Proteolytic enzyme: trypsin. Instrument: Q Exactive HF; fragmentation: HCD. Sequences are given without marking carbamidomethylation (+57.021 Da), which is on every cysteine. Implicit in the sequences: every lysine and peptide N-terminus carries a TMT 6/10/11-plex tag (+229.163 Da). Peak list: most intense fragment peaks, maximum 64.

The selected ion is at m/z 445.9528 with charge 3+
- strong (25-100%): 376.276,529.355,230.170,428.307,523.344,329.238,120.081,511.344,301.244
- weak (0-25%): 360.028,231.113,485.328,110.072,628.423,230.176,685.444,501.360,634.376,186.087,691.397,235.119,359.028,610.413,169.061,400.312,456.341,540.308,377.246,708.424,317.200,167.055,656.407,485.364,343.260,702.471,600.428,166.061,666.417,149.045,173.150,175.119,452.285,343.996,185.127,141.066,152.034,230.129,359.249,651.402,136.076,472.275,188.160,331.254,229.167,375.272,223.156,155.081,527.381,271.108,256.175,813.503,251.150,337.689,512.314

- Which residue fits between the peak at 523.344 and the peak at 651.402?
  Between the peaks lies a gap of 128.058, matching glutamine (Q), for which the residue mass is 128.059.

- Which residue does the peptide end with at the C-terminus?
  Lysine, written K.

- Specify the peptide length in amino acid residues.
  Length: 8 residues.

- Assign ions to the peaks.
  376.28 is y_1; 529.36 is b_3; 230.17 is intact tag; 428.31 is b_2; 523.34 is y_2; 329.24 is b_1; 120.08 is imm(F); 511.34 is b_3-H2O; 301.24 is a_1; 628.42 is b_4; 685.44 is b_5; 501.36 is a_3; 634.38 is y_3-NH3; 186.09 is int. GQ; 691.40 is y_4-NH3; 610.41 is b_4-H2O; 400.31 is a_2; 708.42 is y_4; 600.43 is a_4; 359.25 is y_1-NH3; 651.40 is y_3; 813.50 is b_6

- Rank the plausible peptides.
  VVTVGQFK (prob. 0.99)

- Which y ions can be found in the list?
  y1, y2, y3 and y4.

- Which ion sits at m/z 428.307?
  m/z 428.307 is assigned as b_2, that is, the first 2 residues (VV), charge 1+.

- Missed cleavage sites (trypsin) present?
  None were missed.